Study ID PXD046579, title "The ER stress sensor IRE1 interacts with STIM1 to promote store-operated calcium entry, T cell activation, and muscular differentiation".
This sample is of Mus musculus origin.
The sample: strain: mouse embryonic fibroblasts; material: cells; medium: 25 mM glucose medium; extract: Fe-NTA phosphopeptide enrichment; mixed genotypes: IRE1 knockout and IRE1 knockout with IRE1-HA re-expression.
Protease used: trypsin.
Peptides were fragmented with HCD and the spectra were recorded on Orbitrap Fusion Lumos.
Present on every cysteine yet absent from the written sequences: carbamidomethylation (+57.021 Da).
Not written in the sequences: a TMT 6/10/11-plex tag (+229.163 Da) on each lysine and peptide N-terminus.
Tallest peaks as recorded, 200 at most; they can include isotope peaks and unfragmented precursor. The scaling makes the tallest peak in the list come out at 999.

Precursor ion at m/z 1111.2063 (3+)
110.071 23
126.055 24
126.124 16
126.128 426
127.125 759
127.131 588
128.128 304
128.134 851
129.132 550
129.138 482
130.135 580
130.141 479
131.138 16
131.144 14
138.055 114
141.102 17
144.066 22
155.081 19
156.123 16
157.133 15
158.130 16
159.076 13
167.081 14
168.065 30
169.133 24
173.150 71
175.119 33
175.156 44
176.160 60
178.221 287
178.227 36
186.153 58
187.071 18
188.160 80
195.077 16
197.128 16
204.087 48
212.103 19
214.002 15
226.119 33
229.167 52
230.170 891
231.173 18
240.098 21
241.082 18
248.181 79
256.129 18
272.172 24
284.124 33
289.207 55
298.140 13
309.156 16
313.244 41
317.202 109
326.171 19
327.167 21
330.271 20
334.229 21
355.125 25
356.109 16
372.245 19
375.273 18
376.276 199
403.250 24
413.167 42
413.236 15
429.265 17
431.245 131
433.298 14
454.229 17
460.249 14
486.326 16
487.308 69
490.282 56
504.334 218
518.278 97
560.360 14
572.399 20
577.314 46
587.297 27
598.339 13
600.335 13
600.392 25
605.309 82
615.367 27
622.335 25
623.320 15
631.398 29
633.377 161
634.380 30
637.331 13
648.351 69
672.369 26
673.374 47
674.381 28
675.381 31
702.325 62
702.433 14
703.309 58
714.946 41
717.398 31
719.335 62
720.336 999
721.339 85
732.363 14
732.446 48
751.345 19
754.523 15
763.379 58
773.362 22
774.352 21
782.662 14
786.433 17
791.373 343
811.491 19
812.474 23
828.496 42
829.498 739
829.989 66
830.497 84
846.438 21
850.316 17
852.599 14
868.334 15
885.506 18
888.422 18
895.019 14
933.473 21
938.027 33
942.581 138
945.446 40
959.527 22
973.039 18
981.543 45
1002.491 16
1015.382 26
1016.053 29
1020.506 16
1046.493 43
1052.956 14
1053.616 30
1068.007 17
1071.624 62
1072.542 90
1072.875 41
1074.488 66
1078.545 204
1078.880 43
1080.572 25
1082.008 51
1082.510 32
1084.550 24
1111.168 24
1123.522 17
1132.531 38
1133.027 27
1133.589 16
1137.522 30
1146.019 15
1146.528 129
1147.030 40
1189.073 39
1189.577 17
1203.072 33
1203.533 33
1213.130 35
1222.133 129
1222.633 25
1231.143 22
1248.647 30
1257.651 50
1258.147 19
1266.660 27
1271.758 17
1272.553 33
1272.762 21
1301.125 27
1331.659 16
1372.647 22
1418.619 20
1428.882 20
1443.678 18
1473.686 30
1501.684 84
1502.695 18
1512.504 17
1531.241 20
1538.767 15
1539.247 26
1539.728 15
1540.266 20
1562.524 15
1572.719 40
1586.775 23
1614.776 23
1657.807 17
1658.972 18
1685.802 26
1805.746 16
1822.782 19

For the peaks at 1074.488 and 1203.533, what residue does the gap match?
The gap is 129.045, which matches glutamate (E), residue mass 129.043.

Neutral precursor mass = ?
3330.597 Da, obtained as 3 × (m/z − 1.00728).

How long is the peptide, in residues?
24 residues.

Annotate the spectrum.
tag reporter = 126.12, tag reporter = 126.13, tag reporter = 127.13, tag reporter = 127.13, tag reporter = 128.13, tag reporter = 128.13, tag reporter = 129.13, tag reporter = 129.14, tag reporter = 130.14, tag reporter = 130.14, tag reporter = 131.14, tag reporter = 131.14, int. PG = 155.08, int. DA-CO = 159.08, int. PV-CO = 169.13, int. DA = 187.07, int. PV = 197.13, int. APG = 226.12, intact tag = 230.17, intact tag 13C = 231.17, int. DAP = 284.12, a1+ = 289.21, b1+ = 317.20, int. PVE = 326.17, y1+ = 376.28, a2+ = 403.25, int. PGEE = 413.17, b2-H2O+ = 413.24, b2+ = 431.25, int. PVEQ = 454.23, y2-H2O+ = 486.33, y2-NH3+ = 487.31, a3+ = 490.28, y2+ = 504.33, b3+ = 518.28, a4+ = 577.31, b4-H2O+ = 587.30, int. KEI = 600.39, b4+ = 605.31, y3-H2O+ = 615.37, y3+ = 633.38, y3+ 13C = 634.38, b5-H2O+ = 702.33, b5-NH3+ = 703.31, y8++ = 714.95, int. ETEK = 717.40, b5+ = 720.34, b5+ 13C = 721.34, y4+ = 732.45, a6+ = 763.38, b6-H2O+ = 773.36, b6-NH3+ = 774.35, b6+ = 791.37, y5-H2O+ = 811.49, y5-NH3+ = 812.47, y5+ = 829.50, y10++ = 829.99, y10++ 13C = 830.50, y11-H2O++ = 885.51, b7+ = 888.42, y12++ = 938.03, y6+ = 942.58, b8+ = 945.45, y13-NH3++ = 973.04, y13++ = 981.54, y14-H3PO4++ = 1016.05, a9+ = 1046.49, y7-H2O+ = 1053.62, y7+ = 1071.62, b9+ = 1074.49, p-H3PO4+++ = 1078.55, p-H3PO4+++ 13C = 1078.88, y15-H3PO4++ = 1080.57, b17-H3PO4++ = 1082.01, b17-H3PO4++ 13C = 1082.51, b18-H3PO4++ = 1146.53, b18-H3PO4++ 13C = 1147.03, b19-H3PO4++ = 1203.07, b10+ = 1203.53, y18-H3PO4++ = 1222.13, y18-H3PO4++ 13C = 1222.63, y19-H3PO4++ = 1257.65, y19-H3PO4++ 13C = 1258.15, b11-H3PO4+ = 1272.55, b21-H3PO4++ = 1301.13, y8+ = 1428.88, y10+ = 1658.97, b16-H3PO4+ = 1805.75

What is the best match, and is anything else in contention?
SNSSDAPGEES[Phospho]SSETEKEIPVEQK
Assignment confidence: 85%
Could also be: SNSSDAPGEESS[Phospho]SETEKEIPVEQK (prob. 10%)

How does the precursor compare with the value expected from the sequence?
Calculation gives m/z 1111.2060, hence an error of +0.3 ppm.